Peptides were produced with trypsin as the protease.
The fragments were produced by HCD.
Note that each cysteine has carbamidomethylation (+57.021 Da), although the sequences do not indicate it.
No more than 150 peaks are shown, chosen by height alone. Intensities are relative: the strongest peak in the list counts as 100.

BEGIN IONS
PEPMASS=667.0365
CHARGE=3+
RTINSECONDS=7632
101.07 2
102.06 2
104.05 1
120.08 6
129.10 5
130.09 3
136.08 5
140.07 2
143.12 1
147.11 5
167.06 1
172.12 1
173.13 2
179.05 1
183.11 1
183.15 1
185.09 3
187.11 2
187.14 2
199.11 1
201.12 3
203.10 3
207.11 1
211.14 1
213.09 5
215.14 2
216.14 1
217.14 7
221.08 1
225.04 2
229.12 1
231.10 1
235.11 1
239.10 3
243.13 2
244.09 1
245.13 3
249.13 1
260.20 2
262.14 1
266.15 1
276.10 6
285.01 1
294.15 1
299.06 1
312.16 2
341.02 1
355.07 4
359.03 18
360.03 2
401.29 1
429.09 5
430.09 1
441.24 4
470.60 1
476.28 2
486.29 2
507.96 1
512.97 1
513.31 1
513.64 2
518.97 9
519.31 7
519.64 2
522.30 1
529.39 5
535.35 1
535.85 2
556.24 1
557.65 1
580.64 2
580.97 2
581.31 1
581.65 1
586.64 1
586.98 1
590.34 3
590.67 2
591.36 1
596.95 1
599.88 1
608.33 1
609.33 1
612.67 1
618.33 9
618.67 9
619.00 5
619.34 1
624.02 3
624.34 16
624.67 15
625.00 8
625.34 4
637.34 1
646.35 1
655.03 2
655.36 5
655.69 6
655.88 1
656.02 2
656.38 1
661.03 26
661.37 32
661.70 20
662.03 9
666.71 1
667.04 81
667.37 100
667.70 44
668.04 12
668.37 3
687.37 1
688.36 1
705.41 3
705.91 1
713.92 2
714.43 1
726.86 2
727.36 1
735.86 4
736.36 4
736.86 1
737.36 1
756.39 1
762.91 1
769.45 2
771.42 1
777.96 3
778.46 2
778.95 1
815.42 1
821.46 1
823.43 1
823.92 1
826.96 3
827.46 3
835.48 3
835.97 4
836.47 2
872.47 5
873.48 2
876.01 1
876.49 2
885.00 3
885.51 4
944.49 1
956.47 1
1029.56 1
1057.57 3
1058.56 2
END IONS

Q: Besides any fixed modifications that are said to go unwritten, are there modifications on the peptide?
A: No, none to report.

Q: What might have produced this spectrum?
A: ETVDQVEELRRDLRIK
Match confidence: high
Runners-up: nothing close

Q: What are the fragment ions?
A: 667.37 is parent+++ iso1; 667.04 is parent+++; 667.70 is parent+++ iso2; 661.37 is parent-H2O+++ iso1; 661.03 is parent-H2O+++; 661.70 is parent-H2O+++ iso2; 668.04 is parent+++ iso3; 662.03 is parent-H2O+++ iso3; 529.39 is y4+; 129.10 is y1-H2O+; 213.09 is b2-H2O+; 147.11 is y1+; 735.86 is b12++; 736.36 is b12++ iso1; 885.51 is y14++ iso1; 826.96 is y13-NH3++; 827.46 is y13-NH3++ iso1; 590.34 is y14+++; 835.48 is y13++; 777.96 is y12++; 203.10 is a2+; 624.02 is y15+++; 130.09 is y1-NH3+; 705.41 is y11-NH3++; 885.00 is y14++; 778.46 is y12++ iso1; 726.86 is b12-H2O++; 102.06 is a1+; 876.49 is y14-NH3++; 769.45 is y12-NH3++; 312.16 is b3-H2O+; 590.67 is y14+++ iso1; 101.07 is imm Q; 713.92 is y11++; 260.20 is y2+; 535.35 is y8++; 231.10 is b2+; 655.88 is y10-NH3++; 591.36 is y9-NH3++; 656.38 is y10-NH3++ iso1; 599.88 is y9++; 705.91 is y11-NH3++ iso1; 727.36 is b12-H2O++ iso1; 778.95 is y12++ iso2; 736.86 is b12++ iso2; 876.01 is y14-H2O++; 737.36 is b12++ iso3